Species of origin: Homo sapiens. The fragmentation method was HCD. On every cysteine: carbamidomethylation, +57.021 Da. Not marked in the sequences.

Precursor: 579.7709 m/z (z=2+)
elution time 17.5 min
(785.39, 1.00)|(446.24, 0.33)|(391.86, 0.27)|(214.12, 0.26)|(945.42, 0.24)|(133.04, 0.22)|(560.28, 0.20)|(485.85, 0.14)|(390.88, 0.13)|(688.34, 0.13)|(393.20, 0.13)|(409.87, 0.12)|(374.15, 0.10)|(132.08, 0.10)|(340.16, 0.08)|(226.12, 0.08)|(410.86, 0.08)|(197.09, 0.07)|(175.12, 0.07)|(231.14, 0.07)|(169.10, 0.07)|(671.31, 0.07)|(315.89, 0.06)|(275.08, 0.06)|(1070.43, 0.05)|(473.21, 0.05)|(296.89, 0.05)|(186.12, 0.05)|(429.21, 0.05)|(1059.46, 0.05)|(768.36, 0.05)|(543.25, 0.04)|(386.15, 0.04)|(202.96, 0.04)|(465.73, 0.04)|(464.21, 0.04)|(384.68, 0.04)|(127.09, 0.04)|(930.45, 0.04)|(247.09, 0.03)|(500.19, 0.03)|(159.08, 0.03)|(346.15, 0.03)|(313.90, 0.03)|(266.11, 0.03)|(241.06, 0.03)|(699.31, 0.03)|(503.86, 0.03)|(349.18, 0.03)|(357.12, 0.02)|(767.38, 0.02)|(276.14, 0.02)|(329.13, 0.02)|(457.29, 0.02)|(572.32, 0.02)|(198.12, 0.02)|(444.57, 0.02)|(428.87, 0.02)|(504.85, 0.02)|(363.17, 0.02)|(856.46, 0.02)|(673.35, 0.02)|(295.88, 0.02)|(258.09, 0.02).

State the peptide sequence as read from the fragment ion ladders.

With m/z 579.7709 and charge 2+, the precursor has a neutral mass of 1157.527 Da.

The y-ion series, read from the C-terminus, with a start of 19.018 (water plus a proton):
y1 175.12: +156.10 = R
y3 349.18: +174.06 = tentatively S + S
y4 446.24: +97.06 = P
y5 560.28: +114.04 = N
y6 688.34: +128.06 = Q
y7 785.39: +97.05 = P
y8 945.42: +160.03 = C(+57.02)
y9 1059.46: +114.04 = N
Taking the last y ion from MH+ leaves 99.07 = V

Beginning at a proton (1.007), read the b ions from the N-terminus:
b2 214.12: +213.11 = a gap (could be G + R, or N + V, in either order)
b3 374.15: +160.03 = C(+57.02)

What the steps support is VNCPQNP<174.06>R; they leave the rest open.

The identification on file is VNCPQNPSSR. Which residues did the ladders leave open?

SS weighs 174.064, for the gap of 174.06.
The peptide's calculated mass is 1157.525 Da.

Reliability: 0.99
Peaks accounted for: y7 785.39, y4 446.24, b2 214.12, y8 945.42, immonium C(cam) 133.04, y5 560.28, y6 688.34, y7++ 393.20, b3 374.15, internal PQN 340.16, internal PQ 226.12, b2-NH3 197.09, y1 175.12, y6-NH3 671.31, internal NC 275.08, y8++ 473.21, a2 186.12, y4-NH3 429.21, y9 1059.46, y7-NH3 768.36, y5-NH3 543.25, internal CPQ 386.15, y8-H2O++ 464.21, y7-NH3++ 384.68, internal NC-CO 247.09, internal NCPQ 500.19, a3 346.15, y3 349.18, b3-NH3 357.12, y7-H2O 767.38, internal PQ-CO 198.12, internal CP 258.09